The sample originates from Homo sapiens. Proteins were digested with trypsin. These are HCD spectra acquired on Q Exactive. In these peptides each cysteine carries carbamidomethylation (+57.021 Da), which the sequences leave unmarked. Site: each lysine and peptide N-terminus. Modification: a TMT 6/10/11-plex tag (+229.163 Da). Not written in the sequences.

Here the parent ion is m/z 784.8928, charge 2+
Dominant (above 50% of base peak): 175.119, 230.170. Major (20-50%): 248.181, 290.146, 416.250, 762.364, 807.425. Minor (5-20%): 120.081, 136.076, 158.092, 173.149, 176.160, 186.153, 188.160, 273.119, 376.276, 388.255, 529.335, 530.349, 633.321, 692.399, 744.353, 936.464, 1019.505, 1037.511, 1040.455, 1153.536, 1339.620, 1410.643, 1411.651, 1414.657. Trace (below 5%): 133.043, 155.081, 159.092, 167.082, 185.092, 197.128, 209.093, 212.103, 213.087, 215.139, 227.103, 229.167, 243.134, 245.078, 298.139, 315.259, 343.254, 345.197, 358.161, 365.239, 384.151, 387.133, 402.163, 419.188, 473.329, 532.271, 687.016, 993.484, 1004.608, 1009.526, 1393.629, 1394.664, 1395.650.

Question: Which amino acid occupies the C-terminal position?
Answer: Arginine, written R.

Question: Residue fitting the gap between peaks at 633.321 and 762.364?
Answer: Peak-to-peak difference 129.043; matches glutamate (E), residue mass 129.043.

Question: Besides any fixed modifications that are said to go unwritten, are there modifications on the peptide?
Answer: No, there is none to report.

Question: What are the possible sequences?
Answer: WLYDETLEDR
Match confidence: high

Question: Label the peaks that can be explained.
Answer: {"Imm-Y": 136.076, "y1-17": 158.092, "Imm-W": 159.092, "y1": 175.119, "internal-TL-18": 197.128, "internal-TL": 215.139, "whole tag": 230.170, "internal-LE": 243.134, "internal-DE": 245.078, "y2-17": 273.119, "y2": 290.146, "internal-LED": 358.161, "a1": 388.255, "y3-17": 402.163, "b1": 416.250, "y3": 419.188, "b2": 529.335, "y4": 532.271, "y5": 633.321, "b3": 692.399, "y6-18": 744.353, "y6": 762.364, "b4": 807.425, "b5": 936.464, "a6": 1009.526, "b6-18": 1019.505, "b6": 1037.511, "y8": 1040.455, "y9": 1153.536, "b9": 1394.664}